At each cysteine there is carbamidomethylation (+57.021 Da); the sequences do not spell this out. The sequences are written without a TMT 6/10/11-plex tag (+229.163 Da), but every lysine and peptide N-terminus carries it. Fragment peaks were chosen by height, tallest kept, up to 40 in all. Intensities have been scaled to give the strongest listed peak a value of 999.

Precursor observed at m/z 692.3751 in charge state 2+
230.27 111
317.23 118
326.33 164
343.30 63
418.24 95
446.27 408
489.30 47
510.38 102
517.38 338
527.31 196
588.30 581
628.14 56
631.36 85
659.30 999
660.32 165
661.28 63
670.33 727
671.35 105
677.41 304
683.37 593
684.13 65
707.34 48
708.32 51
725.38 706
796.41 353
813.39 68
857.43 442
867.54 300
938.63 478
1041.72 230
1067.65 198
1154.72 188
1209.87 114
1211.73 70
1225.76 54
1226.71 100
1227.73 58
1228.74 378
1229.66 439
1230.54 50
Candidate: SEAAAPTPSPAR, probability 99%
Mods: only the fixed ones | Calculated mass: 1382.7357 Da | Mass error: -0.0 ppm | Taxon: Paratrimastix pyriformis | Observed mass: 1382.736 Da | Order taken from the database: P6-T7, P8-S9, P10-R12
Peak identities: y3 343.30 | y5 527.31 | y7 725.38 | y8 796.41 | y9 867.54 | y10 938.63 | y11 1067.65 | b1 317.23 | b2 446.27 | b3 517.38 | b4 588.30 | b5 659.30 | b7 857.43 | b9 1041.72 | y5-NH3 510.38 | y7-H2O 707.34 | y7-NH3 708.32 | a2 418.24 | a3 489.30 | a5 631.36 | parent-H2O++ 683.37 | b5 isotope 660.32

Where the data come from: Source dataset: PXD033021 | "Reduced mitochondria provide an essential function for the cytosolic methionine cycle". Source organism: Paratrimastix pyriformis. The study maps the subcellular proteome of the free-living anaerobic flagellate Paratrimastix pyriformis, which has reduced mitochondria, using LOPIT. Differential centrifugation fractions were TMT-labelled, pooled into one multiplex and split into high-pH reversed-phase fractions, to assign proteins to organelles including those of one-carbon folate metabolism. Digestion: trypsin. Recorded with CID fragmentation (instrument: Orbitrap Fusion). Expect fragment mass errors of up to 0.5 m/z.